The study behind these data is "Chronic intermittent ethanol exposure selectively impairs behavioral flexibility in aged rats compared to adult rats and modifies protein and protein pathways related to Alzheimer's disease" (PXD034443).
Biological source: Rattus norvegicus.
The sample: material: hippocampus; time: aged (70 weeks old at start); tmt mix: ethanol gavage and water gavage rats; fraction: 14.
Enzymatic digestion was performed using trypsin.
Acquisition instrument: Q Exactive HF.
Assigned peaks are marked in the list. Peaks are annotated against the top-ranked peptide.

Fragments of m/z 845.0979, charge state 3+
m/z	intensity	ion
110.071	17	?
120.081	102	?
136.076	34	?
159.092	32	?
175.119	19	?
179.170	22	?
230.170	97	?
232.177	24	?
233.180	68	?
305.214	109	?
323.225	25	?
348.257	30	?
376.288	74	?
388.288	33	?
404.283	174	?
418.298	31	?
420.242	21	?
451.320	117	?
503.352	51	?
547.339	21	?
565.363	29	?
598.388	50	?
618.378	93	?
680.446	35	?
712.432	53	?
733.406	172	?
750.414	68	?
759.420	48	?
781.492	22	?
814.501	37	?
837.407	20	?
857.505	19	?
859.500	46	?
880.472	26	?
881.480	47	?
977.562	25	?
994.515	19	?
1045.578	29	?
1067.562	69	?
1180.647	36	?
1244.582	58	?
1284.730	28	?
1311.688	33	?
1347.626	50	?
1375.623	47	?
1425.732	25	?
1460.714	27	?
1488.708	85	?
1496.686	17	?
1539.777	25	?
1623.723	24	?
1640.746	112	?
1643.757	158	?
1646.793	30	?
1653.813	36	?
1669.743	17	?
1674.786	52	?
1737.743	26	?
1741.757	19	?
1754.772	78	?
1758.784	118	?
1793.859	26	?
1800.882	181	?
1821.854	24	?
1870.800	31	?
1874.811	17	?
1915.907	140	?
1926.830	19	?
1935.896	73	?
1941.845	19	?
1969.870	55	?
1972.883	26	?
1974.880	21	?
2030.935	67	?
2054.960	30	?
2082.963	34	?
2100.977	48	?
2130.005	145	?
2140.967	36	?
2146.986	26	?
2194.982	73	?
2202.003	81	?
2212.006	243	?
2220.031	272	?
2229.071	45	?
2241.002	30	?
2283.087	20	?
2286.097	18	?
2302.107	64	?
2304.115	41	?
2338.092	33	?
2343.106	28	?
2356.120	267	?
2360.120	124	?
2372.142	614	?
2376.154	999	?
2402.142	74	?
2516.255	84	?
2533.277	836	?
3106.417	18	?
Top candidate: unassigned
Observed mass: 2532.272 Da